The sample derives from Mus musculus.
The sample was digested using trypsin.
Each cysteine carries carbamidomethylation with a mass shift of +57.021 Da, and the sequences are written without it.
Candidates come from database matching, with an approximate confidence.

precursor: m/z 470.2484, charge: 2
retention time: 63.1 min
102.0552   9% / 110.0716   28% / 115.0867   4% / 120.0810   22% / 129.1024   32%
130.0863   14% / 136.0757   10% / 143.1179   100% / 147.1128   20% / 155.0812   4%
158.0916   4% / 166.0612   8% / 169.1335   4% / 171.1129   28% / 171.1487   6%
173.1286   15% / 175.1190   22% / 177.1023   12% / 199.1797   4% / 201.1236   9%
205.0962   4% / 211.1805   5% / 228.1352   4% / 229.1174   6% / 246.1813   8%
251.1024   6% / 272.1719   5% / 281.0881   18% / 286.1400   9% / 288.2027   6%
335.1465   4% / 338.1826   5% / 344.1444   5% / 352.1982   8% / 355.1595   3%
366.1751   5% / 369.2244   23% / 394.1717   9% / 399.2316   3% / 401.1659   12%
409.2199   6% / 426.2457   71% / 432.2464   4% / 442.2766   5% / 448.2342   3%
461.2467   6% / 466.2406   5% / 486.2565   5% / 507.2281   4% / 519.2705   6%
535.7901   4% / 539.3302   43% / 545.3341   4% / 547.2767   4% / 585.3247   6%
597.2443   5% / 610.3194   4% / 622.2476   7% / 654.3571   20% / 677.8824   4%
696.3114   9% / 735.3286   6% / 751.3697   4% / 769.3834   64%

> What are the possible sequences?
1) GIDDLGPPR [99%]

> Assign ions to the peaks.
a(2)	143.1179
internal GP	155.0812
y(1)-NH3	158.0916
b(2)	171.1129
y(1)	175.1190
internal ID-CO	201.1236
internal ID	229.1174
y(2)	272.1719
b(3)	286.1400
internal IDD	344.1444
y(3)-NH3	352.1982
y(3)	369.2244
b(4)	401.1659
y(4)-NH3	409.2199
y(4)	426.2457
prec-H2O++	461.2467
y(5)	539.3302
y(6)	654.3571
y(7)-H2O	751.3697
y(7)	769.3834

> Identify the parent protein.
Sodium-dependent dopamine transporter (Slc6a3, Q61327), residues 228 to 236.

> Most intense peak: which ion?
The signal at m/z 143.1179 is annotated a(2): the first 2 residues (GI), charge 1+, minus CO.

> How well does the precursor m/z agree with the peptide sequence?
The calculated m/z equals 470.2483; accordingly, the error equals +0.1 ppm.

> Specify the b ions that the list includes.
b2, b3 and b4.